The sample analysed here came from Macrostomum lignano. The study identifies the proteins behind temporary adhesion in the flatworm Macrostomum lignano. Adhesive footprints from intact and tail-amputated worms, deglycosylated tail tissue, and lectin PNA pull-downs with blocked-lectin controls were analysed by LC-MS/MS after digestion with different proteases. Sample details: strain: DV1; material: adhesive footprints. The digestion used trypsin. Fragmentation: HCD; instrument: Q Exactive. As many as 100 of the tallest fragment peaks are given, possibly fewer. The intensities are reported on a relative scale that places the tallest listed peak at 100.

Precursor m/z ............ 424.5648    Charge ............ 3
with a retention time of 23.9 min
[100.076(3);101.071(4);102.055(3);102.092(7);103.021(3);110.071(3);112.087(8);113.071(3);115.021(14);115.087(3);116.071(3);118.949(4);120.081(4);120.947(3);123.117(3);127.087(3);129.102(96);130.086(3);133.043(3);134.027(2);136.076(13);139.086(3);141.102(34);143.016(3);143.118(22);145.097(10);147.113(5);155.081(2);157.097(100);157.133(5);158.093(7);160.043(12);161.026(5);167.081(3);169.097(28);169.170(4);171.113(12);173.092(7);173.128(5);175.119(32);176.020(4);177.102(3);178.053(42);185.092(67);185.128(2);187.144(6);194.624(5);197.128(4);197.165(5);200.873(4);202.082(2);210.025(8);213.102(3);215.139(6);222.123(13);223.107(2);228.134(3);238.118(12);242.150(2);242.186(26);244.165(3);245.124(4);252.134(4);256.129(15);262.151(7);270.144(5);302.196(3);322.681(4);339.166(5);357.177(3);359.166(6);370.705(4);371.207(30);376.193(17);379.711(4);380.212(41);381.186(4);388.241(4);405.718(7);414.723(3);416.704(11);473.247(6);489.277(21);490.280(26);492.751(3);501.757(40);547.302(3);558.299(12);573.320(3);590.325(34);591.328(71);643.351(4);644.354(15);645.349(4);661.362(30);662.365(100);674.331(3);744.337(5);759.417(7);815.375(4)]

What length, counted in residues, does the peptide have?
It has 12 residues.

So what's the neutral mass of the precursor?
By the relation M = (m/z − 1.00728) × 3, M is 1270.673 Da.

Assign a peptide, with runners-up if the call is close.
[Carbamidomethyl]-VLGLAGSNDGRR
Reliability: strong, 85%
Alternatives: none in contention

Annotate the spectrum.
imm. R-NH3 = 112.087, a1 = 129.102, b1 = 157.097, y1-NH3 = 158.093, y1 = 175.119, y3 2+ = 194.624, internal GLA = 242.150, a2 = 242.186, y7 2+ = 381.186, y3 = 388.241, y8 2+ = 416.704, y9 2+ = 473.247, y10-H2O 2+ = 492.751, y10 2+ = 501.757, y11 2+ = 558.299, y7-NH3 = 744.337, y8-NH3 = 815.375